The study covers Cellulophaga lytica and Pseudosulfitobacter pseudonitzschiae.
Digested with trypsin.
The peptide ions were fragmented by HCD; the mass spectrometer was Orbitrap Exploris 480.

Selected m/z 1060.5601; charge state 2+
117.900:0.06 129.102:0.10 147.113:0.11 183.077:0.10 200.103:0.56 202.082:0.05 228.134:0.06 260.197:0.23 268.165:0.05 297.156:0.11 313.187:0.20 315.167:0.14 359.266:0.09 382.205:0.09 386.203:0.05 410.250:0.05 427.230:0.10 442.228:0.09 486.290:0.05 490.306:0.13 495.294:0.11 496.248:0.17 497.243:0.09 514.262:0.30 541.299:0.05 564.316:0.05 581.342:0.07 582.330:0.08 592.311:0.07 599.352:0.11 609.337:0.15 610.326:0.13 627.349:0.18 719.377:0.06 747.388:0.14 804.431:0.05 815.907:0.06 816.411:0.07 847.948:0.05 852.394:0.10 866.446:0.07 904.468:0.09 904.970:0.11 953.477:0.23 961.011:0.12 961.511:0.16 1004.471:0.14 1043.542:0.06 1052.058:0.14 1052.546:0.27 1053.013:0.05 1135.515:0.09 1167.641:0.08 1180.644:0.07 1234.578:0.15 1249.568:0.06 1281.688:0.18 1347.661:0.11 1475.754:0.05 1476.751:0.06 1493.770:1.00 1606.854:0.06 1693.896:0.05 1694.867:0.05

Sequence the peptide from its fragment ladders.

The precursor's neutral mass is 2119.106 Da, given m/z 1060.5601 and charge 2+.

The y ions, taken from the C-terminus, build up from water plus a proton (19.018):
y1 147.113: +128.095 = K
y2 260.197: +113.084 = L/I
y3 359.266: +99.069 = V
y4 490.306: +131.040 = M
y6 719.377: +229.071 = perhaps D + N (order unknown)
y7 866.446: +147.069 = F
y8 953.477: +87.031 = S
y9 1052.546: +99.069 = V
y10 1180.644: +128.098 = K
y11 1281.688: +101.044 = T
y13 1493.770: +212.082 = perhaps D + P (order unknown)
y14 1606.854: +113.084 = L/I
y15 1693.896: +87.042 = S
Gap between the last y ion and the whole peptide (MH+): 426.22 = residues not identified by this step

b series, N-terminal residue first, counted from a proton (1.007):
b2 200.103: +199.096 = perhaps A + Q (order unknown)
b3 313.187: +113.084 = L/I
b4 427.230: +114.043 = N
b5 514.262: +87.032 = S
b6 627.349: +113.087 = L/I
b? 1167.641: +540.292 = residues not identified by this step

Combined: <199.096>LNSL<212.082>TKVSF<229.071>MVLK. These steps give only the mass of each gap. Any L could be I.

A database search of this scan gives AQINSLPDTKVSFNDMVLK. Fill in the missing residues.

199.096 Da is AQ, whose residues add up to 199.096.
212.082 Da is PD, whose residues add up to 212.080.
229.071 Da is ND, whose residues add up to 229.070.
Peptide mass: 2119.098 Da (calculated).

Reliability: 0.99
Fragment matches:
ion	m/z
y1	147.113
y2	260.197
y3	359.266
y4	490.306
y6	719.377
y7	866.446
y8	953.477
y9	1052.546
y10	1180.644
y11	1281.688
y13	1493.770
y13^2	747.388
y14	1606.854
y15	1693.896
y16^2	904.468
y17^2	961.011
b2	200.103
b3	313.187
b4	427.230
b5	514.262
b6	627.349
b11	1167.641
b15^2	815.907
y1-H2O	129.102
y13-H2O	1475.754
y13-NH3	1476.751
b2-NH3	183.077
b5-H2O	496.248
b6-H2O	609.337
b6-NH3	610.326
a6	599.352
NS internal	202.082
IN internal	228.134
INS-H2O internal	297.156
INS internal	315.167
PDTK internal	442.228
PDTKV internal	541.299
b15^2 isotope	816.411
y16^2 isotope	904.970
y17^2 isotope	961.511